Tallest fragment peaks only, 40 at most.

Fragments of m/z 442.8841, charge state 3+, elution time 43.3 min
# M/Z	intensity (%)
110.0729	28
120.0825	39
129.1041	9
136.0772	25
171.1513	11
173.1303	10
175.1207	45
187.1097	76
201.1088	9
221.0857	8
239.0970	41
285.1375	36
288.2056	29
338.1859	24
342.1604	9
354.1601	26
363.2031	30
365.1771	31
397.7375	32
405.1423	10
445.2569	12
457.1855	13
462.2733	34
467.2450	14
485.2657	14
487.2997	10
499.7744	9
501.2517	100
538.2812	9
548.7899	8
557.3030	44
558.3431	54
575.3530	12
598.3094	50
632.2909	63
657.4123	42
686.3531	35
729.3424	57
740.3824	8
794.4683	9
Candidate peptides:
  (+42.01)-FHSLAPMYYR [0.99]
Precursor mass error: +5.9 ppm; Intensity explained: 41%; Bonds covered: 5 of 9; From protein: Ras-related protein Rab-31 (RAB31, Q13636); Position in protein: 68-77; Species: Homo sapiens; Measured neutral mass: 1325.630 Da
Peak identities: 175.1207 y1, 338.1859 y2, 501.2517 y3, 632.2909 y4, 729.3424 y5, 365.1771 y5(2+), 598.3094 b5, 110.0729 H immonium, 120.0825 F immonium, 136.0772 Y immonium

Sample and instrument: organism=Homo sapiens. Digest: trypsin. Precursors were fragmented using HCD.